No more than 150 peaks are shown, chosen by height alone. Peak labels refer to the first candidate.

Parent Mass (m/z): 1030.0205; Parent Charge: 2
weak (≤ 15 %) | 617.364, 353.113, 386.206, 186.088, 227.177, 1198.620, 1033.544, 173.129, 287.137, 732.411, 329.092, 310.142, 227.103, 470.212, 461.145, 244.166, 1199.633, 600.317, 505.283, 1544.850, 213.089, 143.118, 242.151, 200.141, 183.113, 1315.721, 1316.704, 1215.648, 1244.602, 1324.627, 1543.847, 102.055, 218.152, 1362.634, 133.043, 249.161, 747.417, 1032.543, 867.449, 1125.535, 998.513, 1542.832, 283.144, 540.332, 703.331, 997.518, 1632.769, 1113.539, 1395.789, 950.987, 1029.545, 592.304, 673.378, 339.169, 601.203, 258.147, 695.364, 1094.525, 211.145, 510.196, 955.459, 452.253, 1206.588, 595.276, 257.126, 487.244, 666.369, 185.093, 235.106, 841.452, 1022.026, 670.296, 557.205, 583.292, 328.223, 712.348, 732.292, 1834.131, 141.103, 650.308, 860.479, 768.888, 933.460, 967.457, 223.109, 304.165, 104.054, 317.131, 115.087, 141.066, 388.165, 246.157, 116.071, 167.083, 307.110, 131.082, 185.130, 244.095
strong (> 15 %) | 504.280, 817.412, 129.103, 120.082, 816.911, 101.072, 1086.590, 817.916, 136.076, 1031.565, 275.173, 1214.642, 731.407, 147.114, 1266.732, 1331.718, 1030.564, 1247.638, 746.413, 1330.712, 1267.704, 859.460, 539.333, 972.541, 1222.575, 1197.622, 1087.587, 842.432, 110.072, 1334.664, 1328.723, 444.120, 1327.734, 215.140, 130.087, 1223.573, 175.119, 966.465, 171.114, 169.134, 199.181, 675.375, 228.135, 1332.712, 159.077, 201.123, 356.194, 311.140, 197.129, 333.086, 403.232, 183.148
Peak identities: 147.114 is y1; 218.152 is y2; 275.173 is y3; 403.232 is y4; 504.280 is y5; 617.364 is y6; 731.407 is y7; 859.460 is y8; 972.541 is y9; 1086.590 is y10; 1214.642 is y11; 1327.734 is y12; 950.987 is y17++; 159.077 is b2; 287.137 is b3; 732.292 is b7; 129.103 is y1-H2O; 130.087 is y1-NH3; 200.141 is y2-H2O; 201.123 is y2-NH3; 258.147 is y3-NH3; 386.206 is y4-NH3; 487.244 is y5-NH3; 841.452 is y8-H2O; 842.432 is y8-NH3; 1197.622 is y11-NH3; 141.066 is b2-H2O; 601.203 is b6-H2O; 131.082 is a2; 257.126 is int(AQG); 333.086 is int(GC(cam)D); 356.194 is int(LQN); 461.145 is int(QGC(cam)D); 101.072 is Q immonium; 133.043 is C(cam) immonium; 505.283 is y5 iso1; 732.411 is y7 iso1; 1087.587 is y10 iso1; 1198.620 is y11-NH3 iso1; 1199.633 is y11-NH3 iso2; 1215.648 is y11 iso1
Leading candidate: SAQGC(cam)DLLQNLQNITQGAK, high
Mods: carbamidomethylation on C5; Formula: C84H143N27O31S; Cleavages seen: 14 of 18; Protein: Nocturnin (NOCT, Q9UK39); Residues: 298-316; Taxon: Homo sapiens; Measured neutral mass: 2058.026 Da; Residues the ladder does not order: S1-A2, G4-L7

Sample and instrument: The analysed material came from Homo sapiens. Sample details: material: cell line; strain: IOSE397. The protein sample was treated with trypsin for digestion. The data were collected using HCD fragmentation.